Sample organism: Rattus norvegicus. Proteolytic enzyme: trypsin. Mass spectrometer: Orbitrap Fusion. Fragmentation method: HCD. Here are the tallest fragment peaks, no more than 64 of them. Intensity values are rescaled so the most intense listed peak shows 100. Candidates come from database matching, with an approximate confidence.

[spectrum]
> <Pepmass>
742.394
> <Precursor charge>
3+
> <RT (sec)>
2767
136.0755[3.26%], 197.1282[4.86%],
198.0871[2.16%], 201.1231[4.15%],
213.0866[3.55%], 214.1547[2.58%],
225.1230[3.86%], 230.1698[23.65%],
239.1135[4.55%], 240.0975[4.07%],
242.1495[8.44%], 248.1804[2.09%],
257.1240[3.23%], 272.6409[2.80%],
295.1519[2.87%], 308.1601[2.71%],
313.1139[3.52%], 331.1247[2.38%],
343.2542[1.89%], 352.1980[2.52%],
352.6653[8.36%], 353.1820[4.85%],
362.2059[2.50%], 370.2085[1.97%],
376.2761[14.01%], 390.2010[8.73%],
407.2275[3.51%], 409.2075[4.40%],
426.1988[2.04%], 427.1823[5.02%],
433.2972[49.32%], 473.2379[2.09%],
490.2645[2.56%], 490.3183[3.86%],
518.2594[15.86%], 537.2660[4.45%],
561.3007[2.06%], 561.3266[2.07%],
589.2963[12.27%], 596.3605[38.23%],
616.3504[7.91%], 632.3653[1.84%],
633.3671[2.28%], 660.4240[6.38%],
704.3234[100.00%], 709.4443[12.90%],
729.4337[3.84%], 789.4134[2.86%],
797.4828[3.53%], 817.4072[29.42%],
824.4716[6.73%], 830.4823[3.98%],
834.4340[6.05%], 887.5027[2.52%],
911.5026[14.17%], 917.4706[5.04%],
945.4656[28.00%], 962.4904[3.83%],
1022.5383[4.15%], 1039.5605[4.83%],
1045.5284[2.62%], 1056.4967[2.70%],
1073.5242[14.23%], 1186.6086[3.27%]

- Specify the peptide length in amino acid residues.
  A total of 15 residues.

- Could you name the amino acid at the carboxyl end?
  Lysine, K.

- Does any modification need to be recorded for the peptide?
  Yes, the peptide carries a TMT 6/10/11-plex tag on the N-terminus, carbamidomethylation on C1 and a TMT 6/10/11-plex tag on K15.

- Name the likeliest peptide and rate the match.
  [+229.1629]-C[+57.0215]QADLQQLQSDLYGK[+229.1629] [99%]

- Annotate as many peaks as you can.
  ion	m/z
immonium Y	136.0755
LQ-CO internal	214.1547
tag ion	230.1698
LQ internal	242.1495
QQ internal	257.1240
QSD-H2O internal	313.1139
QSD internal	331.1247
a1+	362.2059
LQQ internal	370.2085
y1+	376.2761
b1+	390.2010
y2+	433.2972
a2+	490.2645
b2+	518.2594
a3+	561.3007
b3+	589.2963
y3+	596.3605
b4+	704.3234
y4+	709.4443
a5+	789.4134
b5+	817.4072
y5+	824.4716
y6+	911.5026
a6+	917.4706
b6+	945.4656
y7-NH3+	1022.5383
y7+	1039.5605
a7+	1045.5284
b7-NH3+	1056.4967
b7+	1073.5242
b8+	1186.6086